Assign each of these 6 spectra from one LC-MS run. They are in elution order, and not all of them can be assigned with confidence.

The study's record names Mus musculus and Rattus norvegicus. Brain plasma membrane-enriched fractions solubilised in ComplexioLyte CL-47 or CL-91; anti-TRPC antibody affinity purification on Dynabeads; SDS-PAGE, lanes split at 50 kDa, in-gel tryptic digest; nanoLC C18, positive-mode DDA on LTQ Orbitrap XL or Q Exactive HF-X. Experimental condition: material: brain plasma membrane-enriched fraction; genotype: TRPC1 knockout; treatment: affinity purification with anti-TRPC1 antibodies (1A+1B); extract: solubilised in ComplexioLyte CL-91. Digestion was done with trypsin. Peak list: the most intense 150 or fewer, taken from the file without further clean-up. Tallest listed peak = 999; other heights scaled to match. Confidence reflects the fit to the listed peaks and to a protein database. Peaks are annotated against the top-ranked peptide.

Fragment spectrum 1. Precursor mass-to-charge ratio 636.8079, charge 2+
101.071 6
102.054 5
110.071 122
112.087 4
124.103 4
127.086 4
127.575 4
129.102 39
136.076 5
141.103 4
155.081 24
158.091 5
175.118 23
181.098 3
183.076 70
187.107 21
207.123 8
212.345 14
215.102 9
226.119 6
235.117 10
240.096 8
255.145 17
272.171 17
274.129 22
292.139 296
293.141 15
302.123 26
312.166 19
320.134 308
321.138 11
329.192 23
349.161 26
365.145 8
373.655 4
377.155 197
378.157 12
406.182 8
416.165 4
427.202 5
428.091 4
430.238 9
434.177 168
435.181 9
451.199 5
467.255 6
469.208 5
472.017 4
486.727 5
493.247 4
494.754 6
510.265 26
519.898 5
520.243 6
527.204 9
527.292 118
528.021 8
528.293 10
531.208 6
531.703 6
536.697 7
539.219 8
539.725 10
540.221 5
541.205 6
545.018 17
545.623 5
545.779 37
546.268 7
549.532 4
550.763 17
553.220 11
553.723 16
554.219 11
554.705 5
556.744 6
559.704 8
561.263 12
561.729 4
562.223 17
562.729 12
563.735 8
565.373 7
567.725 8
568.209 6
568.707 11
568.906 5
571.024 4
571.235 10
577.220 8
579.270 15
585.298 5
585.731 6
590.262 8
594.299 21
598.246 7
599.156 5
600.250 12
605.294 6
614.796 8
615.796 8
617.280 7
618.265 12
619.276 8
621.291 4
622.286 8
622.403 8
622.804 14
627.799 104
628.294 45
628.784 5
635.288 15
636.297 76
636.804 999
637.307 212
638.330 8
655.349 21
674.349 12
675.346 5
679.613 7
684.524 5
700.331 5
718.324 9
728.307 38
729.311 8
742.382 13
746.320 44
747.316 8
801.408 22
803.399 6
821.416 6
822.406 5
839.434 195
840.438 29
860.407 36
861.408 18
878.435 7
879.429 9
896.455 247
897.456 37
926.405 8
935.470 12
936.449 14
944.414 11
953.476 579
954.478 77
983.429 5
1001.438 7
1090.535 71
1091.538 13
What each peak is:
y_1+ +R 175.12
y_2+ +P 272.17
y_3+ +G 329.19
y_4+ +T 430.24
y_5+ +P 527.29
y_6+ +Q 655.35
y_7+ +S 742.38
y_8+ +P 839.43
y_9+ +G 896.46
y_10+ +G 953.48
y_11+ +H 1090.54
y_12++ +P 594.30
b_2+ +(fo)-GP 183.08
b_3+ +H 320.13
b_4+ +G 377.16
b_5+ +G 434.18
b_7+ +PS 618.27
b_8+ +Q 746.32
b_10+ +PT 944.41
b_11+ +G 1001.44
y_1-NH3+ 158.09
y_2-NH3+ 255.15
y_3-NH3+ 312.17
y_5-NH3+ 510.27
y_8-H2O+ 821.42
y_8-NH3+ 822.41
y_9-NH3+ 879.43
y_10-H2O+ 935.47
y_10-NH3+ 936.45
y_12-H2O++ 585.30
b_3-H2O+ 302.12
b_5-H2O+ 416.17
b_7-H2O+ 600.25
b_8-H2O+ 728.31
b_10-H2O+ 926.41
b_11-H2O+ 983.43
a_2+ 155.08
a_3+ 292.14
a_4+ 349.16
a_5+ 406.18
a_7+ 590.26
a_8+ 718.32
precursor-H2O++ 627.80
precursor++ 636.80
int. PH-CO 207.12
int. QP 226.12
int. PH 235.12
imm Q 101.07
imm H 110.07
imm R-NH3 112.09
a_3+ iso1 293.14
b_3+ iso1 321.14
b_4+ iso1 378.16
b_5+ iso1 435.18
y_5+ iso1 528.29
b_7+ iso1 619.28
precursor-H2O++ iso1 628.29
precursor++ iso1 637.31
b_8-H2O+ iso1 729.31
b_8+ iso1 747.32
y_8+ iso1 840.44
y_9+ iso1 897.46
y_10+ iso1 954.48
y_11+ iso1 1091.54
Assignment: (fo)-GPHGGPSQPTGPR (0.85)
Error: +0.4 ppm; Explained intensity: 84%; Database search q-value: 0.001

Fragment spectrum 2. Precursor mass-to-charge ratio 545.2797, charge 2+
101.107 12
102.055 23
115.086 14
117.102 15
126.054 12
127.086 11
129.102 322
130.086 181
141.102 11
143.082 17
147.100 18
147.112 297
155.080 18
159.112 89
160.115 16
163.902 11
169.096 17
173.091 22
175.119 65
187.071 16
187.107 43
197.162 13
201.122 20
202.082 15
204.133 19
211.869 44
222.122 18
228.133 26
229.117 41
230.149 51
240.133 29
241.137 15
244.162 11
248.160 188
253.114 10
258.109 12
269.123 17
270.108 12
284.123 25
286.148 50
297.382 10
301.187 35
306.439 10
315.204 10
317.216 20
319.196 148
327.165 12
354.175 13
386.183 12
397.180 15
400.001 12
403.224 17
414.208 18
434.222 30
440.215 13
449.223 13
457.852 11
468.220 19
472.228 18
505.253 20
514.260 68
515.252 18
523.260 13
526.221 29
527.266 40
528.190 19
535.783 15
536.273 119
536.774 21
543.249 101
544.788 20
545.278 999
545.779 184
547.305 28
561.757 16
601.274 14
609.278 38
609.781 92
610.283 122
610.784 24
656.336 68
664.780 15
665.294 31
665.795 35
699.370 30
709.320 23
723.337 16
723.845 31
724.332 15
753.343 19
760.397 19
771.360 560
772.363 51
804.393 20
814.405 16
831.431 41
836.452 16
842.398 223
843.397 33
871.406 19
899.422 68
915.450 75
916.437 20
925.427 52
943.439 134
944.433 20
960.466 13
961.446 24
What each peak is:
y_1+ +K 147.11
y_2+ +T 248.16
y_3+ +A 319.20
y_4+ +D 434.22
y_5+ +L 547.31
b_2+ +(fo)-TR 286.15
b_3+ +Q 414.21
b_4+ +E 543.25
b_5+ +L 656.34
b_6+ +D 771.36
b_6++ 386.18
b_7+ +A 842.40
b_8+ +T 943.44
b_8++ 472.23
y_1-H2O+ 129.10
y_1-NH3+ 130.09
y_2-H2O+ 230.15
y_3-H2O+ 301.19
b_2-NH3+ 269.12
b_3-NH3+ 397.18
b_4-NH3+ 526.22
b_6-H2O+ 753.34
b_8-H2O+ 925.43
a_1+ 102.06
a_4+ 515.25
a_7+ 814.41
a_8+ 915.45
precursor-H2O++ 536.27
precursor++ 545.28
int. AT-H2O 155.08
int. AT 173.09
int. DA 187.07
int. LD-CO 201.12
int. LD 229.12
int. QE 258.11
imm K 101.11
precursor-H2O++ iso1 536.77
precursor++ iso1 545.78
b_6+ iso1 772.36
b_7+ iso1 843.40
b_8+ iso1 944.43
Assignment: (fo)-TRQELDATK (0.75); or T(fo)RQELDATK (0.15)

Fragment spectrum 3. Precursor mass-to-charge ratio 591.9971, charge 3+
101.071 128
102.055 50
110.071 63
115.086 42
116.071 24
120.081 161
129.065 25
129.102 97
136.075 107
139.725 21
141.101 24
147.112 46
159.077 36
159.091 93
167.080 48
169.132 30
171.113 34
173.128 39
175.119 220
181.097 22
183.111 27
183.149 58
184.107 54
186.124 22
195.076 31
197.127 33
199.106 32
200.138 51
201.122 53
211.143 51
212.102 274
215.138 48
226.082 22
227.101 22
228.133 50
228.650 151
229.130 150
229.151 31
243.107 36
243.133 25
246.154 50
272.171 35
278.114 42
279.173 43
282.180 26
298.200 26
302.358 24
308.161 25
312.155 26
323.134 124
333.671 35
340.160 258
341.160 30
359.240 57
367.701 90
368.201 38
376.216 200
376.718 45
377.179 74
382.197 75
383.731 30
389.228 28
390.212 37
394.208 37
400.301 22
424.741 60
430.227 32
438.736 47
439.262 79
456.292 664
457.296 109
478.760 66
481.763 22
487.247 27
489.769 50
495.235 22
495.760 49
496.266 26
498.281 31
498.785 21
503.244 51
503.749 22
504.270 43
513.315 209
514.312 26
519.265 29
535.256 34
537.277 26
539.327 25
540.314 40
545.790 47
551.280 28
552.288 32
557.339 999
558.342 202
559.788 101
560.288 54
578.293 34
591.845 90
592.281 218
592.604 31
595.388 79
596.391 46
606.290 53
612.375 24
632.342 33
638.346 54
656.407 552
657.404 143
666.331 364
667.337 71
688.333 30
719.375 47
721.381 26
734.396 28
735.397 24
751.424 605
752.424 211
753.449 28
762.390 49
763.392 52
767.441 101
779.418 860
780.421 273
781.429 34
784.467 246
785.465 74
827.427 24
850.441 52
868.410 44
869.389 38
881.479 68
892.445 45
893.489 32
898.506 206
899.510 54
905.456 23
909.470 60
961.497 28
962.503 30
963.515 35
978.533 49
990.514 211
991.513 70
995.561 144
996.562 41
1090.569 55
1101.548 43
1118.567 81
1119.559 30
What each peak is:
y_1+ +R 175.12
y_2+ +A 246.15
y_3+ +L 359.24
y_4+ +P 456.29
y_4++ 228.65
y_5+ +T 557.34
y_5++ 279.17
y_6+ +V 656.41
y_7+ +Q 784.47
y_8+ +N 898.51
y_9+ +P 995.56
y_9++ 498.28
b_3+ +FAR(me) 389.23
b_4+ +Y 552.29
b_5+ +N 666.33
b_5++ 333.67
b_6+ +L 779.42
b_6++ 390.21
b_7++ +P 438.74
b_8+ +N 990.51
b_8++ 495.76
b_9+ +Q 1118.57
b_9++ 559.79
y_2-NH3+ 229.13
y_4-NH3+ 439.26
y_5-H2O+ 539.33
y_5-NH3+ 540.31
y_7-NH3+ 767.44
y_7-H2O++ 383.73
y_8-NH3+ 881.48
y_9-NH3+ 978.53
y_9-NH3++ 489.77
b_6-NH3+ 762.39
b_7-NH3++ 430.23
b_8-NH3++ 487.25
b_9-NH3+ 1101.55
b_9-NH3++ 551.28
a_5+ 638.35
a_6+ 751.42
a_9+ 1090.57
int. TP-CO 171.11
int. VT-CO 173.13
int. TP-H2O 181.10
int. VT-H2O 183.11
int. LP-CO 183.15
int. PN-CO 184.11
int. TP 199.11
int. NL-CO 200.14
int. VT 201.12
int. LP 211.14
int. PN 212.10
int. NL 228.13
int. NQ 243.11
int. YN 278.11
int. PLA 282.18
int. PNQ 340.16
int. AR(me)YN 519.27
imm Q 101.07
imm F 120.08
imm Y 136.08
y_4++ iso1 229.15
int. PNQ iso1 341.16
y_4+ iso1 457.30
b_8++ iso1 496.27
y_9++ iso1 498.79
y_5+ iso1 558.34
b_9++ iso1 560.29
y_6+ iso1 657.40
b_5+ iso1 667.34
a_6+ iso1 752.42
b_6+ iso1 780.42
b_6+ iso2 781.43
y_7+ iso1 785.47
y_8+ iso1 899.51
b_8+ iso1 991.51
y_9+ iso1 996.56
b_9+ iso1 1119.56
Assignment: FAR(me)YNLPNQVTPLAR (0.85)
Error: +0.5 ppm; Explained intensity: 73%

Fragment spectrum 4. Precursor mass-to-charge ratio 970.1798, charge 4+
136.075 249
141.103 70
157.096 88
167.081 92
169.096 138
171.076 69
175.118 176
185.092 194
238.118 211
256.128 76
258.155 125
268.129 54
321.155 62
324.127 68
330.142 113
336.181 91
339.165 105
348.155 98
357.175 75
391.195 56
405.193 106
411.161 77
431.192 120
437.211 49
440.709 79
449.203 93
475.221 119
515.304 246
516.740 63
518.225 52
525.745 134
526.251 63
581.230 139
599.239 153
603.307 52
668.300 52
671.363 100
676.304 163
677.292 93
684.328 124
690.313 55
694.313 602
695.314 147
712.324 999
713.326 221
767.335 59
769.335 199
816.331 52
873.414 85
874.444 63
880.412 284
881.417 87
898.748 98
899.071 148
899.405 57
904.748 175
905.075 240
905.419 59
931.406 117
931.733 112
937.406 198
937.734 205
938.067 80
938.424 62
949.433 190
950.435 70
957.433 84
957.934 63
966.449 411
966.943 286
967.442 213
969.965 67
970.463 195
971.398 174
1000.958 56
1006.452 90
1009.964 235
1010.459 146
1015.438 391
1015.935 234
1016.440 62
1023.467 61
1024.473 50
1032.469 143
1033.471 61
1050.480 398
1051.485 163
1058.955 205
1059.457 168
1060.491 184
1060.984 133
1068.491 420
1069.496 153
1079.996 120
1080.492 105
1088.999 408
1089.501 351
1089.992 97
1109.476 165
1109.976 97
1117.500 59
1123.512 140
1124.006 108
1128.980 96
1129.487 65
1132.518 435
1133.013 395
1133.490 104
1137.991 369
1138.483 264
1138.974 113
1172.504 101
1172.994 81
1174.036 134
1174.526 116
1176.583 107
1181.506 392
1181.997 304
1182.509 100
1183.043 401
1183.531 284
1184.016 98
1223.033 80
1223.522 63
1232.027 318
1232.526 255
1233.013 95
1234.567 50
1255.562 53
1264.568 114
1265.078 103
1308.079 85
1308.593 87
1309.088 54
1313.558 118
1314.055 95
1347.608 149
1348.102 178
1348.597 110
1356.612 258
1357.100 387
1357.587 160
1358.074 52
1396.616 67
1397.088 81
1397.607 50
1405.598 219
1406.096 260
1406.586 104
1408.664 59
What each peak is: none made
Assignment: no peptide assigned

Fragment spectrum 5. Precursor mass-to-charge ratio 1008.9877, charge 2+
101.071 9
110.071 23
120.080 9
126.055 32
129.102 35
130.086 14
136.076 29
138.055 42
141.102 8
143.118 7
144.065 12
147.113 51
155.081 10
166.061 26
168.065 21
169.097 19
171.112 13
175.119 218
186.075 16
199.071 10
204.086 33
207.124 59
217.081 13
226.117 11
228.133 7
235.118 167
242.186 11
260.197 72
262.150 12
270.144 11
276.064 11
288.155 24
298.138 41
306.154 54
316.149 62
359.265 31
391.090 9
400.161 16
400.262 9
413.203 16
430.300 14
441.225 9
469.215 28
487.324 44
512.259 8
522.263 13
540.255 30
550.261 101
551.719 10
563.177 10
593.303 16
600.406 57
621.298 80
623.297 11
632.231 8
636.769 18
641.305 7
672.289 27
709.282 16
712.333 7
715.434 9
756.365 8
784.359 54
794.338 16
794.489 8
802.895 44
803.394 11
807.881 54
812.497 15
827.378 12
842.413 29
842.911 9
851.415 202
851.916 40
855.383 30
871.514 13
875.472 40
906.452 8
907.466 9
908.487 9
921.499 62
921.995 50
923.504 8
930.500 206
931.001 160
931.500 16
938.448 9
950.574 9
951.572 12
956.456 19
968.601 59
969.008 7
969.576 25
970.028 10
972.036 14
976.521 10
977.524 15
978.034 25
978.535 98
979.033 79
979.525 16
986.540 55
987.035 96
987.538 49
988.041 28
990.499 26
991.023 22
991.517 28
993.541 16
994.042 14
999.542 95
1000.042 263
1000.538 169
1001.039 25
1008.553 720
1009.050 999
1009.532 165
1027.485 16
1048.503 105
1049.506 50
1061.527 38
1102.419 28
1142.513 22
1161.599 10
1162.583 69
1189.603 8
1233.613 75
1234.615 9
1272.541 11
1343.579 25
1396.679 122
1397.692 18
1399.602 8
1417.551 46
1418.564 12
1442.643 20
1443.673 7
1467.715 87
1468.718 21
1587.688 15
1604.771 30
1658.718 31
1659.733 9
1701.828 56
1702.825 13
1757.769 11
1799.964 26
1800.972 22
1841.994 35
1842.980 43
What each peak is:
y_1+ +K 147.11
y_2+ +L 260.20
y_3+ +V 359.27
y_4+ +A 430.30
y_5+ +G 487.32
y_6+ +L 600.41
y_7+ +D 715.43
y_8+ +C(cam) 875.47
y_9+ +D 990.50
y_10+ +A 1061.53
y_11+ +T 1162.58
y_12+ +A 1233.61
y_13+ +Y 1396.68
y_14+ +A 1467.72
y_15+ +H 1604.77
y_15++ 802.90
y_16+ +P 1701.83
y_16++ 851.42
b_2+ +S(fo)T 217.08
b_3+ +V 316.15
b_4+ +P 413.20
b_5+ +H 550.26
b_6+ +A 621.30
b_7+ +Y 784.36
b_9+ +AT 956.46
b_10+ +A 1027.49
b_11+ +D 1142.51
b_13+ +C(cam)D 1417.55
b_13++ 709.28
b_15+ +LG 1587.69
b_15++ 794.34
b_16+ +A 1658.72
b_17+ +V 1757.77
y_1-H2O+ 129.10
y_1-NH3+ 130.09
y_2-H2O+ 242.19
y_10-H2O++ 522.26
y_16-H2O++ 842.41
b_2-H2O+ 199.07
b_3-H2O+ 298.14
b_9-H2O+ 938.45
a_3+ 288.16
a_6+ 593.30
a_7+ 756.37
int. LG-CO 143.12
int. LG 171.11
int. PH-CO 207.12
int. GAV 228.13
int. PH 235.12
int. DC(cam) 276.06
int. PHA 306.15
int. DC(cam)D 391.09
int. PHAY 469.22
int. PHAYA 540.26
int. PHAYAT 641.31
imm H 110.07
imm Y 136.08
y_15++ iso1 803.39
y_16-H2O++ iso1 842.91
y_16++ iso1 851.92
y_9+ iso1 991.52
y_12+ iso1 1234.62
y_13+ iso1 1397.69
b_13+ iso1 1418.56
y_14+ iso1 1468.72
b_16+ iso1 1659.73
y_16+ iso1 1702.83
Assignment: S(fo)TVPHAYATADC(cam)DLGAVLK (0.40); or ST(fo)VPHAYATADC(cam)DLGAVLK (0.30); or (fo)-STVPHAYATADC(cam)DLGAVLK (0.15)
Organism: Mus musculus

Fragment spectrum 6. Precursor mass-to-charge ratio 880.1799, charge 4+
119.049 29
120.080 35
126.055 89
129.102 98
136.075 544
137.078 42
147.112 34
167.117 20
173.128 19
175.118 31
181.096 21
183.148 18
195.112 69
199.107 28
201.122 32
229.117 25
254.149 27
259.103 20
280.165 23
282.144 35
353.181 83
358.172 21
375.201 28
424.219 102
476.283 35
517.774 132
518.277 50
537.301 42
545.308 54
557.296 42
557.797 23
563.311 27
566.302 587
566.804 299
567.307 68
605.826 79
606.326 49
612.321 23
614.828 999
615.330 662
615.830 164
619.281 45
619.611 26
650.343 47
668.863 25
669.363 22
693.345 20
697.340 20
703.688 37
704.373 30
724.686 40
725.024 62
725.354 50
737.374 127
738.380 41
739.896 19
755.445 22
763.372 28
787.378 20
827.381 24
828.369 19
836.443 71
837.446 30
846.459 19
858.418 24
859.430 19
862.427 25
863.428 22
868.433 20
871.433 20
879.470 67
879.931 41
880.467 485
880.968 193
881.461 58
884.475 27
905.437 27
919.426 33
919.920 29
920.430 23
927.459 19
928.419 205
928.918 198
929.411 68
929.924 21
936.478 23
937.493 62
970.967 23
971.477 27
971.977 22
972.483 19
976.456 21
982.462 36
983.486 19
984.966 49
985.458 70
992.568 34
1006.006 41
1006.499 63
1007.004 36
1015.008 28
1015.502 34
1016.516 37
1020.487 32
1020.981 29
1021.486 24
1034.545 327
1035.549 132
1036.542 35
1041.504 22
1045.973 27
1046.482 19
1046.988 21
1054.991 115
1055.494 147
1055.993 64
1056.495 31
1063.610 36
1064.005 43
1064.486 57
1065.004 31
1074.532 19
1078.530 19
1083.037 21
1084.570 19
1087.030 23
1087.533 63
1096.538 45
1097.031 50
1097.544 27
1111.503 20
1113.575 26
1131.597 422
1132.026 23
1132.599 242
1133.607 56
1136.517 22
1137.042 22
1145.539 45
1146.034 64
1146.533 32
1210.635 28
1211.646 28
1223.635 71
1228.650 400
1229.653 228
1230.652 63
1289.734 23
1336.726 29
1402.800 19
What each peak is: none made
Assignment: no peptide assigned